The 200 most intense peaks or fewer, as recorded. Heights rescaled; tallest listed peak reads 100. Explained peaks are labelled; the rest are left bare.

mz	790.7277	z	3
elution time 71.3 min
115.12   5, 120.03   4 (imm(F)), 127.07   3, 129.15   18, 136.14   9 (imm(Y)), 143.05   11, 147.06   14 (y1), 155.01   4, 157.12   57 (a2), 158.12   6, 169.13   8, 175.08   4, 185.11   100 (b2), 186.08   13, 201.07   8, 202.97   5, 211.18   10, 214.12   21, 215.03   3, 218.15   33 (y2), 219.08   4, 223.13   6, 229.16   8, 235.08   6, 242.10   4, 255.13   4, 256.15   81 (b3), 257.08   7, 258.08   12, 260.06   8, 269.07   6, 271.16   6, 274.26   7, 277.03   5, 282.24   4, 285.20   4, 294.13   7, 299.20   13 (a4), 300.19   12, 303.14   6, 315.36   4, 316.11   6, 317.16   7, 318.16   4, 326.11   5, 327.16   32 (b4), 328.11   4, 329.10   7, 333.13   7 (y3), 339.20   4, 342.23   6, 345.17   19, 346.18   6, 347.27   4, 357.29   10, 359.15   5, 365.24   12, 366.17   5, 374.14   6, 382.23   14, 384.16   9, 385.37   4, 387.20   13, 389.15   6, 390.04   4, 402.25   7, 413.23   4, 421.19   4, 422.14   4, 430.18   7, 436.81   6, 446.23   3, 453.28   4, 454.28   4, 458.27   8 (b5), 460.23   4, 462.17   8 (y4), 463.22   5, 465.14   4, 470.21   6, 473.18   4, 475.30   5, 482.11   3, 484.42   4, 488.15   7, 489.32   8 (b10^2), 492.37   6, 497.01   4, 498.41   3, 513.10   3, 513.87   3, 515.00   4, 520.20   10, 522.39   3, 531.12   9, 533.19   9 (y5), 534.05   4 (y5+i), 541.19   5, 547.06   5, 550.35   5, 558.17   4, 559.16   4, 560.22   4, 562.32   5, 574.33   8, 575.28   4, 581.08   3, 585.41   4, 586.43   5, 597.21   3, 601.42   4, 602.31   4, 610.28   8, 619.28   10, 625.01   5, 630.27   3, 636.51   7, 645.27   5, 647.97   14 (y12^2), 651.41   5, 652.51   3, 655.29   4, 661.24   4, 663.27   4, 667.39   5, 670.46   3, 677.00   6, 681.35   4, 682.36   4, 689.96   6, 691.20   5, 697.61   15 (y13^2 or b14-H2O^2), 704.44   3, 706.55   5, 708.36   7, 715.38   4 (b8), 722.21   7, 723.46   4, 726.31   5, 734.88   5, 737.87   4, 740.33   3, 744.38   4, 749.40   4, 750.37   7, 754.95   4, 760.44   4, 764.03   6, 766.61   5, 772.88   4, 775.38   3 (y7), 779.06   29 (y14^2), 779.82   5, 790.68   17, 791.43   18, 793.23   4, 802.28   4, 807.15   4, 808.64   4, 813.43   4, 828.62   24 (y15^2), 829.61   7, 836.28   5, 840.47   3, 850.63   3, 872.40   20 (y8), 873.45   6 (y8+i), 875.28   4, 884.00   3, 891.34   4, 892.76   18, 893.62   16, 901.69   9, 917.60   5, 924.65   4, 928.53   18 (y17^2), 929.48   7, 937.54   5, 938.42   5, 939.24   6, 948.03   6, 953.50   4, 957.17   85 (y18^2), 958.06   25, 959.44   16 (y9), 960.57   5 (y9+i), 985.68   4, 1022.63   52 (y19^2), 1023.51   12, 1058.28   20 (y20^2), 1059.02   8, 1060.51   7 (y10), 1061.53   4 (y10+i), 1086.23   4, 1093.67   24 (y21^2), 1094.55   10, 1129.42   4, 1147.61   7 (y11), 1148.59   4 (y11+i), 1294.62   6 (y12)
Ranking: {"IAAAMGAEVYVFSTSPNKAEDAK": "confident, 99%"}
Modified residues: none; Calculated monoisotopic mass: 2369.1573 Da; Error: +1.7 ppm; Explained intensity: 43%; Cleavages seen: 19 of 22; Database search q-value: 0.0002; Neutral mass: 2369.161 Da; Residues whose order the peaks leave open: I1-A2, A7-E8, N17-K18

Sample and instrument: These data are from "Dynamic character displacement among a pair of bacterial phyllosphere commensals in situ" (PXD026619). Species listed for the study: Rhizobium sp. Leaf68 and Sphingomonas sp. Leaf257. The peptides come from proteins digested with trypsin. Fragmentation was carried out by HCD, with Orbitrap Fusion as the instrument. Expect fragment mass errors of up to 0.5 m/z.